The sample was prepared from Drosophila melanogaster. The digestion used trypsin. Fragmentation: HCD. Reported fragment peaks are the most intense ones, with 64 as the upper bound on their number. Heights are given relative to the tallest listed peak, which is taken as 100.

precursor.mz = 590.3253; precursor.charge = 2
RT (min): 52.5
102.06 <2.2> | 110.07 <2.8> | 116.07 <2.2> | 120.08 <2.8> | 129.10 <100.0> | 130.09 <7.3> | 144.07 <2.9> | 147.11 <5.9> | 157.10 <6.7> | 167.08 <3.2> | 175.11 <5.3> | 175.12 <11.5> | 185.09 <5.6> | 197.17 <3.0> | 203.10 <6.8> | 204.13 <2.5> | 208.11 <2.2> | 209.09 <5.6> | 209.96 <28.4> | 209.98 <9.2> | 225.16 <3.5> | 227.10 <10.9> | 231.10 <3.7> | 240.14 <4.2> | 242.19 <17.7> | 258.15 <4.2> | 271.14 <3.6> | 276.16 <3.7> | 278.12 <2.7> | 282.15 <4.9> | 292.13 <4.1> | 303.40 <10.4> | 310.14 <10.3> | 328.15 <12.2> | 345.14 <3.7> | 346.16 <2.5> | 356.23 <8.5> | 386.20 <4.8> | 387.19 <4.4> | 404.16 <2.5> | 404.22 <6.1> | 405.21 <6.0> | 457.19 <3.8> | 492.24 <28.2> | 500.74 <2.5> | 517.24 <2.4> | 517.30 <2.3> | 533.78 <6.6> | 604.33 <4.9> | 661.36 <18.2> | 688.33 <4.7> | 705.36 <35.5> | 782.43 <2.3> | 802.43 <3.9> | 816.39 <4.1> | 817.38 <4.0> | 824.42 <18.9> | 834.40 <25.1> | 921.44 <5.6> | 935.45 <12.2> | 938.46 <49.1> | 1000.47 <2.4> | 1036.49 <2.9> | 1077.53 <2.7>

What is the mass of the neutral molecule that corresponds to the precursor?
The m/z less the proton mass (1.00728), all multiplied by 2, is 1178.636 Da.

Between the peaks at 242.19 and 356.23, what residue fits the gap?
The gap is 114.04, which matches asparagine (N), residue mass 114.04.

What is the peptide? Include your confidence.
LKNYGSIQEK
Assignment confidence: very high, 99%

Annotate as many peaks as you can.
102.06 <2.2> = imm E | 110.07 <2.8> = n/a | 116.07 <2.2> = n/a | 120.08 <2.8> = n/a | 129.10 <100.0> = y1-H2O | 130.09 <7.3> = y1-NH3 | 144.07 <2.9> = n/a | 147.11 <5.9> = y1 | 157.10 <6.7> = n/a | 167.08 <3.2> = n/a | 175.11 <5.3> = n/a | 175.12 <11.5> = n/a | 185.09 <5.6> = n/a | 197.17 <3.0> = n/a | 203.10 <6.8> = n/a | 204.13 <2.5> = n/a | 208.11 <2.2> = n/a | 209.09 <5.6> = n/a | 209.96 <28.4> = n/a | 209.98 <9.2> = n/a | 225.16 <3.5> = b2-NH3 | 227.10 <10.9> = n/a | 231.10 <3.7> = n/a | 240.14 <4.2> = n/a | 242.19 <17.7> = b2 | 258.15 <4.2> = y2-H2O | 271.14 <3.6> = n/a | 276.16 <3.7> = y2 | 278.12 <2.7> = n/a | 282.15 <4.9> = n/a | 292.13 <4.1> = n/a | 303.40 <10.4> = n/a | 310.14 <10.3> = n/a | 328.15 <12.2> = n/a | 345.14 <3.7> = n/a | 346.16 <2.5> = n/a | 356.23 <8.5> = b3 | 386.20 <4.8> = y3-H2O | 387.19 <4.4> = y3-NH3 | 404.16 <2.5> = n/a | 404.22 <6.1> = y3 | 405.21 <6.0> = n/a | 457.19 <3.8> = n/a | 492.24 <28.2> = n/a | 500.74 <2.5> = n/a | 517.24 <2.4> = n/a | 517.30 <2.3> = y4 | 533.78 <6.6> = y9++ | 604.33 <4.9> = y5 | 661.36 <18.2> = y6 | 688.33 <4.7> = n/a | 705.36 <35.5> = n/a | 782.43 <2.3> = n/a | 802.43 <3.9> = n/a | 816.39 <4.1> = n/a | 817.38 <4.0> = n/a | 824.42 <18.9> = y7 | 834.40 <25.1> = n/a | 921.44 <5.6> = y8-NH3 | 935.45 <12.2> = n/a | 938.46 <49.1> = y8 | 1000.47 <2.4> = n/a | 1036.49 <2.9> = n/a | 1077.53 <2.7> = n/a

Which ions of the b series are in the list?
b2 and b3.

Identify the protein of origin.
Very long-chain specific acyl-CoA dehydrogenase, mitochondrial (CG7461-RB, C9QPI7), residues 363 to 372 (not unique: other genes encoding it, 1).

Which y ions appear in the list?
y1, y2, y3, y4, y5, y6, y7, y8 and y9.